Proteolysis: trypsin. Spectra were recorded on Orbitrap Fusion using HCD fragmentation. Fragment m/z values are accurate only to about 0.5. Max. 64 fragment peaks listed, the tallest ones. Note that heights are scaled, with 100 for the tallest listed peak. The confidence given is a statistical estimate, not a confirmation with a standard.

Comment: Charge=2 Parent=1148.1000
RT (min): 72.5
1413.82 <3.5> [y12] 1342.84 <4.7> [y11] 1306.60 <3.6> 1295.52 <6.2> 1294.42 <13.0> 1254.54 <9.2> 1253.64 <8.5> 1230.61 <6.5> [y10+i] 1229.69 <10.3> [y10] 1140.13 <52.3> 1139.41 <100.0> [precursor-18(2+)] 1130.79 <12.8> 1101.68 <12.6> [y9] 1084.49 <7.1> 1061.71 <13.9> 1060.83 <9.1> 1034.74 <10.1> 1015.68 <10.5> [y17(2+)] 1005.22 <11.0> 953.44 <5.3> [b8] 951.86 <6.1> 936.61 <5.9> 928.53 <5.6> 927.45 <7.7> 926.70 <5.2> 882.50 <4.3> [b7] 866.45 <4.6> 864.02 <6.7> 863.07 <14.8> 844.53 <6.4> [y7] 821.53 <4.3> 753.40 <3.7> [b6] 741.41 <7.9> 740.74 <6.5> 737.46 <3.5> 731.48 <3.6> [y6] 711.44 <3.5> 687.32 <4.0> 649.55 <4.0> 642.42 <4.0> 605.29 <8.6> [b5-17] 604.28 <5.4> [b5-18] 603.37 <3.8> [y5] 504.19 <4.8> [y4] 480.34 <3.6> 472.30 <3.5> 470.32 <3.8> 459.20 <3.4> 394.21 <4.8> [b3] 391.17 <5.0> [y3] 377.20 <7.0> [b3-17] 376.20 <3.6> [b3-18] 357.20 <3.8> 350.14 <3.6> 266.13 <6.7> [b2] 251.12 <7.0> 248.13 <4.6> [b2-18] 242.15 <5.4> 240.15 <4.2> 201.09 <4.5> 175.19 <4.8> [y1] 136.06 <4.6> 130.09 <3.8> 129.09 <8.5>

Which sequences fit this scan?
  QHQLDMEALKQELQVLSER 90%